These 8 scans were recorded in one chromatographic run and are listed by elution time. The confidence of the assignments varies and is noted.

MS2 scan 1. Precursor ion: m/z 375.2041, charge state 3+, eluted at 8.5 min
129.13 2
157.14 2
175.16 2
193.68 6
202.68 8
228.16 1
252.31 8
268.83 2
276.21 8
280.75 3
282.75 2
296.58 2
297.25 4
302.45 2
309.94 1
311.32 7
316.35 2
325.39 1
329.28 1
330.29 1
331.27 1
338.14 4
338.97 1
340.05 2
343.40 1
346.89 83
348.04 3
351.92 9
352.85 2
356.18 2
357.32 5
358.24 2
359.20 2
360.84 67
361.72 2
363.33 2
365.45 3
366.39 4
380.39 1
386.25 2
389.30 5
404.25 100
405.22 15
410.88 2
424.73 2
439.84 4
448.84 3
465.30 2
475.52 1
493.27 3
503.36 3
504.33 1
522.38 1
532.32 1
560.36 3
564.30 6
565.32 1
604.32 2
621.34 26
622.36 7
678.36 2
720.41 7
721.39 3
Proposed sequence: VQHGAAGVGATR [99%]
Mods: none; Precursor error: +0.9 ppm; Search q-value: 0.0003
What each peak is: y1 175.16, y2 276.21, y4 404.25, y5 503.36, y5^2+ 252.31, y6 560.36, y6^2+ 280.75, y7^2+ 316.35, y10^2+ 448.84, b5 493.27, b6 564.30, b7 621.34, b7^2+ 311.32, b8 720.41, b8^2+ 360.84, b9^2+ 389.30, y4-H2O 386.25, y8^2+ or b8-H2O^2+ 351.92, y5 M+1 504.33, b6 M+1 565.32, b7 M+1 622.36, b8 M+1 721.39

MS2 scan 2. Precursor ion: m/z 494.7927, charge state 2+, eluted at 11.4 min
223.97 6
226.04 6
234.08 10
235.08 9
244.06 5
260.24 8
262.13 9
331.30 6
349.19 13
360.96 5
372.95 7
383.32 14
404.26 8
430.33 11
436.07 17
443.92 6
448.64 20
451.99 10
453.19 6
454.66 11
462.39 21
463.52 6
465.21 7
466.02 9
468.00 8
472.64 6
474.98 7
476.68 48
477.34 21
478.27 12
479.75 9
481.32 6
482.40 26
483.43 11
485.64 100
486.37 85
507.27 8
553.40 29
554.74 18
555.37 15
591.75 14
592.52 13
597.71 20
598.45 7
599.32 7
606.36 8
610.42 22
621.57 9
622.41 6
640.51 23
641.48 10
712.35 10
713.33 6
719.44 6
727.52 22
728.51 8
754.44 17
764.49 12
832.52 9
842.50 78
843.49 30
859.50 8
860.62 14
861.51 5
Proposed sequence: RIIVASSDK [99%]
Mods: none; Precursor error: -0.5 ppm; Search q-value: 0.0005
What each peak is: y2 262.13, y3 349.19, y5 507.27, y6 606.36, y7 719.44, y8 832.52, b3 383.32, b4 482.40, b5 553.40, b6 640.51, b7 727.52, b8 842.50, prec-H2O^2+ 485.64, b4 M+1 483.43, b6 M+1 641.48, b7 M+1 728.51, b8 M+1 843.49

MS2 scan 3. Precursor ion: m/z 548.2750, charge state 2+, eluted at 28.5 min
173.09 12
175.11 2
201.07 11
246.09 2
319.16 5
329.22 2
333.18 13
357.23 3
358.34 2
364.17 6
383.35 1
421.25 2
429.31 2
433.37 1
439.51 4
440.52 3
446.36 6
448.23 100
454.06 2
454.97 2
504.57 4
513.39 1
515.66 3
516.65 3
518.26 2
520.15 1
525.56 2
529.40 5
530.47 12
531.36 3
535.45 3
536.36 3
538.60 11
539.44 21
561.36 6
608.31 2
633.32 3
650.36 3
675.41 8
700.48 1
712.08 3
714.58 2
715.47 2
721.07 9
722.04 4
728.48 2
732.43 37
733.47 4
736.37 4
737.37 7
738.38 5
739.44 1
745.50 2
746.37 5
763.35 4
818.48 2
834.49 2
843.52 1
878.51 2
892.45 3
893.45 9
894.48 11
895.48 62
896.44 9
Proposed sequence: SLYGNDISAR [99%]
Mods: none; Precursor error: -0.2 ppm; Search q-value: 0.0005
What each peak is: y3 333.18, y4 446.36, y5 561.36, y6 675.41, y7 732.43, y8 895.48, y8^2+ 448.23, b2 201.07, b3 364.17, b4 421.25, b6 650.36, b7 763.35, y4-NH3 429.31, b6-NH3 633.32, b7-H2O 745.50, b7-NH3 746.37, a2 173.09, a9 893.45, prec-H2O^2+ 539.44, y7 M+1 733.47, y8 M+1 896.44

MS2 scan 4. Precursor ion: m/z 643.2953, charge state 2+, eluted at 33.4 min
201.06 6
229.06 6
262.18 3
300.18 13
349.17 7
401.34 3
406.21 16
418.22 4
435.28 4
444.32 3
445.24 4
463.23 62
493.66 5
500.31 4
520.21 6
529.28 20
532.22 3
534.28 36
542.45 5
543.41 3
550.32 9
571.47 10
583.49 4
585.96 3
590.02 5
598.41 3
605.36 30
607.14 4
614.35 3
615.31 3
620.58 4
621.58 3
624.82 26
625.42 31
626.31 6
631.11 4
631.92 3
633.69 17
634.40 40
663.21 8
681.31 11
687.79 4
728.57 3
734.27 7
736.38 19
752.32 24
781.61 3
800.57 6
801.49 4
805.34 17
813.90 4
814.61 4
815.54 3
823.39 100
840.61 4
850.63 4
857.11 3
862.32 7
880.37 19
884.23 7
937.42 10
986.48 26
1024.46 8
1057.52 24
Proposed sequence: DIAYSMAAGGSSR [99%]
Mods: none; Precursor error: -0.6 ppm; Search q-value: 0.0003
What each peak is: y2 262.18, y3 349.17, y4 406.21, y6 534.28, y7 605.36, y8 736.38, y9 823.39, y10 986.48, y11 1057.52, y11^2+ 529.28, b2 229.06, b3 300.18, b5 550.32, b6 681.31, b7 752.32, b9 880.37, b10 937.42, b11 1024.46, b5-H2O 532.22, b6-H2O 663.21, b7-H2O 734.27, b9-H2O 862.32, a2 201.06, a4 435.28, y5 or b4 463.23, b8-H2O or y9-H2O 805.34, prec-H2O^2+ 634.40

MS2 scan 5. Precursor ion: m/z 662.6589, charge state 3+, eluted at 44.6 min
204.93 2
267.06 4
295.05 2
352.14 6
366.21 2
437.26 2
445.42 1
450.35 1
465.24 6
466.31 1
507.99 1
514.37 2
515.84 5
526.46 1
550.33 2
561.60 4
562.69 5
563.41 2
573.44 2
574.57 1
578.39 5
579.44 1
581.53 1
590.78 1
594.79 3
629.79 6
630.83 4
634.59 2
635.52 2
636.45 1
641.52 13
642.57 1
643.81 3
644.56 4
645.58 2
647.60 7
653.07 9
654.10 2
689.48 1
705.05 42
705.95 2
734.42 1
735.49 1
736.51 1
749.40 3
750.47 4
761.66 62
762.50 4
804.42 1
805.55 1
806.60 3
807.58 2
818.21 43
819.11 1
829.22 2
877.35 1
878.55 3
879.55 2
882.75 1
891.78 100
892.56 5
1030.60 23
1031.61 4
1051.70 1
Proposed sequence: GM[Oxidation]FLIDNQEAIKNEYGK [99%]
Mods: oxidation on M2; Precursor error: -0.8 ppm; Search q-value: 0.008
What each peak is: y11^2+ 647.60, y12^2+ 705.05, y13^2+ 761.66, y14^2+ 818.21, y15^3+ 594.79, y16^3+ 643.81, b2 204.93, b3 352.14, b4 465.24, b5 578.39, y15^2+ or b15^2+ 891.78, b4 M+1 466.31, b5 M+1 579.44

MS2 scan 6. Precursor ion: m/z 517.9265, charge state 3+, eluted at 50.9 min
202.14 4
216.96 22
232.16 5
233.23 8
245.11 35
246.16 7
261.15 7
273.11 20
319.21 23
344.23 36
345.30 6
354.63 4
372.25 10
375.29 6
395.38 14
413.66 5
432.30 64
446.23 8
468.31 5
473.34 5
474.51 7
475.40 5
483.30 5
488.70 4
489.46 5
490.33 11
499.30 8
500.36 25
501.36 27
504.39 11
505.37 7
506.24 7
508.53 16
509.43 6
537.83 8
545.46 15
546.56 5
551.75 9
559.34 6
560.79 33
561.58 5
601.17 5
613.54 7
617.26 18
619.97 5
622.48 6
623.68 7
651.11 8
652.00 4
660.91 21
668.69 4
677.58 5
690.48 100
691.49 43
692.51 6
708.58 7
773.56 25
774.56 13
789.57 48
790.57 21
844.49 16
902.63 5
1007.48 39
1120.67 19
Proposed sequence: IGDDINTDYIISGR [90%]
Mods: none; Precursor error: +0.0 ppm; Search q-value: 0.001
What each peak is: y2 232.16, y3 319.21, y4 432.30, y4^2+ 216.96, y5 545.46, y6 708.58, b8 844.49, b9 1007.48, b9^2+ 504.39, b10 1120.67, b10^2+ 560.79, b11^2+ 617.26, b12^2+ 660.91, y6-H2O 690.48, b10-H2O^2+ 551.75, y5 M+1 546.56

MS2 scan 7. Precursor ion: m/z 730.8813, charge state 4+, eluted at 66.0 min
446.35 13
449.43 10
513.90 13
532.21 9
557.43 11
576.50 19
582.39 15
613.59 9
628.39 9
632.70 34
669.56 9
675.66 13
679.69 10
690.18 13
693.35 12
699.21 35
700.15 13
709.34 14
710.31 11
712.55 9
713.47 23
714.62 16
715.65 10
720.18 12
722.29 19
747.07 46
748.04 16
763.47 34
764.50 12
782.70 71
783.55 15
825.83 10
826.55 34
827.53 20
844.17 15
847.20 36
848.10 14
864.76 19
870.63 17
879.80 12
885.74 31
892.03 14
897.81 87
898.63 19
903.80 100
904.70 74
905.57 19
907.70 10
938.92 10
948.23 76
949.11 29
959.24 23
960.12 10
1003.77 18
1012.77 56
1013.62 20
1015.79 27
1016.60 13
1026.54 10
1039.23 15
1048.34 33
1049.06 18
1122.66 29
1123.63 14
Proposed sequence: VLVDSGGVVAESDEANNIFLKPISVNHP [99%]
Mods: none; Precursor error: -0.6 ppm; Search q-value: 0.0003
What each peak is: y7 763.47, y13^2+ 747.07, y14^2+ 782.70, y15^2+ 847.20, y17^2+ 948.23, y17^3+ 632.70, y18^2+ 1012.77, y19^2+ 1048.34, y19^3+ 699.21, y26^3+ 903.80, b7 628.39, b9 826.55, b11 1026.54, b14^2+ 679.69, b18^2+ 885.74, b19^2+ 959.24, b20^2+ 1015.79, y7 M+1 764.50, b9 M+1 827.53

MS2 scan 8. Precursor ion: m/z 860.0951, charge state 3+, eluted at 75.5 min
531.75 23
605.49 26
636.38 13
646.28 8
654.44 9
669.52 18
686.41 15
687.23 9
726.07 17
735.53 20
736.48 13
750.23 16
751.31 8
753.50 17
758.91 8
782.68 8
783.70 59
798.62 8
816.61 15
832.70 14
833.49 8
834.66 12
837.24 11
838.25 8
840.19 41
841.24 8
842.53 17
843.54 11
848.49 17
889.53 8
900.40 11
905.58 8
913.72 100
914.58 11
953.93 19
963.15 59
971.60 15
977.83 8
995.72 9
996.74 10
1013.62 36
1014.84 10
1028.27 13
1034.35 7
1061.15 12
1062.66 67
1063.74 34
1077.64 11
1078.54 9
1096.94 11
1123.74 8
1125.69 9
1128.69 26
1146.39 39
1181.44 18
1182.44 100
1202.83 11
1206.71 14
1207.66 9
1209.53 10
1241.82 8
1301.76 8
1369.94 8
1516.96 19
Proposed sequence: NTPLDIVFLDIQM[Oxidation]PGM[Oxidation]DGMAVLR [75%] / NTPLDIVFLDIQM[Oxidation]PGMDGM[Oxidation]AVLR [15%]
Too few site-determining ions to place the modification firmly.
What each peak is, assuming the first: y10 1062.66, y11 1209.53, y11^2+ 605.49, y12^2+ 669.52, y13^2+ 726.07, y14^2+ 783.70, y15^2+ 840.19, y16^2+ 913.72, y17^2+ 963.15, y21^2+ 1182.44, b6 654.44, b7 753.50, b9 1013.62, b10 1128.69, b11 1241.82, b12 1369.94, b13 1516.96, b13^2+ 758.91, b19^2+ 1061.15, b20^2+ 1096.94, b21^2+ 1146.39, b22^2+ 1202.83, b6-H2O 636.38, b7-H2O 735.53, b14-H2O^2+ 798.62, b18^2+ or b9-H2O 995.72, y10 M+1 1063.74

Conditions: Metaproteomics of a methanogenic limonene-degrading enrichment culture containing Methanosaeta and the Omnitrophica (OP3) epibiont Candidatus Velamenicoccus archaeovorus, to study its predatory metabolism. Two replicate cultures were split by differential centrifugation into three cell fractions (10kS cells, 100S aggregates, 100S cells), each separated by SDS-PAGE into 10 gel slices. Sample conditions: run type: fraction series; organism: Methanosaeta and Candidatus Velamenicoccus archaeovorus (enrichment culture); material: cells; medium: methanogenic medium with limonene as carbon source; fraction: gel slice 10. Protease used: trypsin. Instrument = LTQ Orbitrap Velos; fragmentation = CID. The fragment scans are low resolution (about ±0.5 m/z).